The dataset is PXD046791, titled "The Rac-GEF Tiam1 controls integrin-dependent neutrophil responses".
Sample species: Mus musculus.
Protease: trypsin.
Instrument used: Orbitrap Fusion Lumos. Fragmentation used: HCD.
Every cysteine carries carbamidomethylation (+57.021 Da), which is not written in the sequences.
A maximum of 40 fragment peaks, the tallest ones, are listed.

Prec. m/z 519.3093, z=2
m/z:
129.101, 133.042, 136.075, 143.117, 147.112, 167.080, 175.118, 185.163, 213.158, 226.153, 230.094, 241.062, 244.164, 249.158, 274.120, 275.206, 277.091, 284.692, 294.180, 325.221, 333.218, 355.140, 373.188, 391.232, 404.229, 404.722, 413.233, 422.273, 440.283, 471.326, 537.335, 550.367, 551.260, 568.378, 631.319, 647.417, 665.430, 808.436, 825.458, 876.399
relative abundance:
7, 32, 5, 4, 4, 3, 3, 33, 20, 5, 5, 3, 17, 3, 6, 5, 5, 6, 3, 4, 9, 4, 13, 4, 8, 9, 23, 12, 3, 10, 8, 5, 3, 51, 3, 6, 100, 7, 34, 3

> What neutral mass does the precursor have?
Applying (m/z − 1.00728) × 2 yields 1036.604 Da.

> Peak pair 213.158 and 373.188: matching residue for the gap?
Gap: 160.030 | Match: cysteine (C) with carbamidomethylation | Residue mass: 160.031

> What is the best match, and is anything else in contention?
VLCPPPVKK
Posterior probability: 0.99
Also possible: none found

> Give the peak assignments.
m/z 129.10: y1-H2O
m/z 133.04: Imm-C(cam)
m/z 147.11: y1
m/z 185.16: a2
m/z 213.16: b2
m/z 274.12: internal LC
m/z 275.21: y2
m/z 284.69: y5(2+)
m/z 294.18: internal PPV
m/z 325.22: internal PVK
m/z 333.22: y6(2+)
m/z 355.14: internal CPP
m/z 373.19: b3
m/z 391.23: internal PPPV
m/z 404.72: y7-NH3(2+)
m/z 413.23: y7(2+)
m/z 422.27: internal PPVK
m/z 471.33: y4
m/z 568.38: y5
m/z 665.43: y6
m/z 808.44: y7-NH3
m/z 825.46: y7